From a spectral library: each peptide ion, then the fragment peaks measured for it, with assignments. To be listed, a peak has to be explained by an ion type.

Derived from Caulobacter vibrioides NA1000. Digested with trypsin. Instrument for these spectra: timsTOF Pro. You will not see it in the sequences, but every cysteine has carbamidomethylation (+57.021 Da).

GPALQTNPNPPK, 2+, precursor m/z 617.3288
455.254 : 7 (y4)
467.262 : 17 (b5)
552.315 : 37 (y5)
608.828 : 18 (p-NH3 2+)
666.356 : 11 (y6)
682.348 : 9 (b7)
767.391 : 19 (y7)
895.461 : 55 (y8)
1008.543 : 7 (y9)
1233.659 : 100 (p)
Match probability: 99%

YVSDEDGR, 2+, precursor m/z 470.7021
232.144 : 4 (y2)
476.207 : 4 (y4)
591.237 : 8 (y5)
678.266 : 100 (y6)
777.344 : 8 (y7)
Match probability: 99%